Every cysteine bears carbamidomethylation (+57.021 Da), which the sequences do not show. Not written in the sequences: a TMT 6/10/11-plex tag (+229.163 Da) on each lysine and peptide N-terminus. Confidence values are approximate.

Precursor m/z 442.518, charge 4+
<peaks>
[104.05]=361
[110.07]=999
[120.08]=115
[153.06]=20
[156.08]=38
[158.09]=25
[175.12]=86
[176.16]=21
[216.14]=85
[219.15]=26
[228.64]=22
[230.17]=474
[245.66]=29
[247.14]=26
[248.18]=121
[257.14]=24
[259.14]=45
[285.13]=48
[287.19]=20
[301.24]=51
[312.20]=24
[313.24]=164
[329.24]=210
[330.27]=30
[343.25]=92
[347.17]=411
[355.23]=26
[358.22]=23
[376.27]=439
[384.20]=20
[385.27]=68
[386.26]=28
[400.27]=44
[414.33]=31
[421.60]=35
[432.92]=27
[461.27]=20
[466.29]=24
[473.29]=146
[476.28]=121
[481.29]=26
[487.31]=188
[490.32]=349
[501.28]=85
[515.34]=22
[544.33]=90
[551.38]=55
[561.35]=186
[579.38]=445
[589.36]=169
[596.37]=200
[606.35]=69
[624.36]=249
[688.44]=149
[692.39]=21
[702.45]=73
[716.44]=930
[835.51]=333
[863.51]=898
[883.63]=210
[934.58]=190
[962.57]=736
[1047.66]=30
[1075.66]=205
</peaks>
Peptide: VLHHFVLMANK (very strong)
PTMs: only the fixed ones; Theoretical neutral mass: 1766.0431 Da; Intensity explained: 72%; Backbone bonds with an ion: 9 of 10; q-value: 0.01; Stretches of unproven order: L2-H3
Peak annotations:
104.05: immonium M
110.07: immonium H
120.08: immonium F
219.15: internal FV-CO
230.17: intact tag
245.66: y2(2+)
247.14: internal FV
257.14: internal HF-CO
285.13: internal HF
301.24: a1
329.24: b1
376.27: y1
384.20: internal HFV
414.33: a2
473.29: y2-NH3
490.32: y2
544.33: y3-NH3
551.38: a3
561.35: y3
579.38: b3
688.44: a4
692.39: y4
716.44: b4
835.51: a5
863.51: b5
934.58: a6
962.57: b6
1047.66: a7
1075.66: b7

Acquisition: The sample analysed here came from Nematostella vectensis. Sample conditions: material: decellularized mesoglea (extracellular matrix). Digestion was done with trypsin. Instrument for these spectra: Q Exactive.